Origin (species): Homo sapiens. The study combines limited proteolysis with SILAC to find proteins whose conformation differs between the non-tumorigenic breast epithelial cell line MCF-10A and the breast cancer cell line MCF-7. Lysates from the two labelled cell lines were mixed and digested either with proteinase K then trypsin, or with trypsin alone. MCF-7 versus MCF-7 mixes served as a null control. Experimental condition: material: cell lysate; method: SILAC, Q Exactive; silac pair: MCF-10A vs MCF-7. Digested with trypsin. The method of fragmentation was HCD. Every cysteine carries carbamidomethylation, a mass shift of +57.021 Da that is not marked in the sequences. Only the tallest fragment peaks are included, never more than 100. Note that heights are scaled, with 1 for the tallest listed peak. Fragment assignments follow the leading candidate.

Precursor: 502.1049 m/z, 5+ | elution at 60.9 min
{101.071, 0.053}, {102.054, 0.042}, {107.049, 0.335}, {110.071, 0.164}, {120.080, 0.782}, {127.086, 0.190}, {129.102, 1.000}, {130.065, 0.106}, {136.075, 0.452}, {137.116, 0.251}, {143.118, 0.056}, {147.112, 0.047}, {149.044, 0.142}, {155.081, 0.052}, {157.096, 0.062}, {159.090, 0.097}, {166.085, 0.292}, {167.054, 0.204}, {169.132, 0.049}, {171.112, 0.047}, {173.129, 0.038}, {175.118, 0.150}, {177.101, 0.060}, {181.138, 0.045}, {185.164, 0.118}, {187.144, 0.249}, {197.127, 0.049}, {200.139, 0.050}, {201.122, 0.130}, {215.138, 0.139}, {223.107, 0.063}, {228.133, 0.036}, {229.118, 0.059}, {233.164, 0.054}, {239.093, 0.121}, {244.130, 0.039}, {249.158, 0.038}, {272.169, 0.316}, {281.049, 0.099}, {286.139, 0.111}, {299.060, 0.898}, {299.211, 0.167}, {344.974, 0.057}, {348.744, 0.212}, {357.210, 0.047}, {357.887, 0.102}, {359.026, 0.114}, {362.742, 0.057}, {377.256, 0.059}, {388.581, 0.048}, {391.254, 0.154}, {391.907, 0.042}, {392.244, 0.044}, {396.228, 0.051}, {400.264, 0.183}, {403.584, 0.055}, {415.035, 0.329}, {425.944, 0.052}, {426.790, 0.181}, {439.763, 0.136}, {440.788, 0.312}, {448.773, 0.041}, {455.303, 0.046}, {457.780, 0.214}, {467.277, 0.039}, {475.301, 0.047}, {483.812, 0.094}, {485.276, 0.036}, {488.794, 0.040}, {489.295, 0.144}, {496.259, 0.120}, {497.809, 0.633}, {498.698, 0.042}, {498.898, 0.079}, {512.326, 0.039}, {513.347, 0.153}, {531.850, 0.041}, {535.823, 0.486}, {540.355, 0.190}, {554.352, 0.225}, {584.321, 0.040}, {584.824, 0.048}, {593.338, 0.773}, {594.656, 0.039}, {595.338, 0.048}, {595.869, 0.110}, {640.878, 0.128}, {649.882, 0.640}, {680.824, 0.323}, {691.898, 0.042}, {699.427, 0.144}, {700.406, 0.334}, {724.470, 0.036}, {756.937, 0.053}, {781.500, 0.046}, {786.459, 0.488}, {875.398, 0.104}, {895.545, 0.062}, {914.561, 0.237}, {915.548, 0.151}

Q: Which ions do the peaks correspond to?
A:
* 129.10 = internal VG-28
* 143.12 = internal LG-28
* 157.10 = internal VG
* 159.09 = Imm-W
* 171.11 = internal LG
* 175.12 = y1
* 187.14 = internal LT-28
* 197.13 = internal LT-18
* 200.14 = internal NL-28
* 201.12 = internal LD-28
* 215.14 = internal LT
* 228.13 = internal NL
* 229.12 = internal LD
* 272.17 = y2
* 286.14 = internal LDG
* 362.74 = b7^2
* 391.25 = b8^2
* 400.26 = y3
* 403.58 = b12^3
* 440.79 = b9^2
* 448.77 = y7-18^2
* 455.30 = b4
* 457.78 = y7^2
* 467.28 = y12^3
* 488.79 = b10-18^2
* 489.30 = b10-17^2
* 497.81 = b10^2
* 498.70 = precursor-17^5
* 498.90 = precursor-17^5 iso1
* 512.33 = b5
* 513.35 = y4
* 535.82 = y9^2
* 554.35 = b11^2
* 584.32 = y10-18^2
* 584.82 = y10-17^2
* 593.34 = y10^2
* 595.87 = b12-18^2
* 640.88 = y11-18^2
* 649.88 = y11^2
* 691.90 = y12-17^2
* 699.43 = y5
* 700.41 = y12^2
* 724.47 = b7
* 756.94 = y13^2
* 781.50 = b8
* 786.46 = y6
* 895.55 = b18-18^2
* 914.56 = y7

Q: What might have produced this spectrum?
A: RGKLGLVGVNLTLDGVKSWLKPR
Posterior probability: 99%

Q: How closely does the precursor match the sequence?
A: Error in ppm: -1.0 (calculated m/z 502.1054).

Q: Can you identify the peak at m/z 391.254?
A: m/z 391.254: b8^2, the first 8 residues (RGKLGLVG), charge 2+.

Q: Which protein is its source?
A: ATP-citrate synthase (ACLY, P53396), residues 66 to 88.